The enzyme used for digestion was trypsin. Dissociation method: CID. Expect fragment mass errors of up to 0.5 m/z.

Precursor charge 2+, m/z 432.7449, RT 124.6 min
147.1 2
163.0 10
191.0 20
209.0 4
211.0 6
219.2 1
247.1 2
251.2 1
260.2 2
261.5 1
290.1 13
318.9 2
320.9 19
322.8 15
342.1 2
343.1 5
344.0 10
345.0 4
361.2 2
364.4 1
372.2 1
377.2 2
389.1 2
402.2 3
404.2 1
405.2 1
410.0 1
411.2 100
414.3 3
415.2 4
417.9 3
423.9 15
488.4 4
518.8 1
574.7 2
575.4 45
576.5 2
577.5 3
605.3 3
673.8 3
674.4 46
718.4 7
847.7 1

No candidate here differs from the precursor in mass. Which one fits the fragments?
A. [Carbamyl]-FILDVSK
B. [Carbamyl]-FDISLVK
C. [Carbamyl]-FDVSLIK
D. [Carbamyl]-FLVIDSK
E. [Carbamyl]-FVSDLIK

Answer E: [Carbamyl]-FVSDLIK. Matched ions (b and y): 4 for A, 4 for B, 7 for C, 4 for D and 10 for E.

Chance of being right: 85%
Marked peaks:
* 147.1 = y(1)
* 163.0 = a(1)
* 191.0 = b(1)
* 260.2 = y(2)
* 290.1 = b(2)
* 377.2 = b(3)
* 423.9 = precursor-18^2+
* 488.4 = y(4)
* 575.4 = y(5)
* 576.5 = y(5) isotope
* 605.3 = b(5)
* 674.4 = y(6)
* 718.4 = b(6)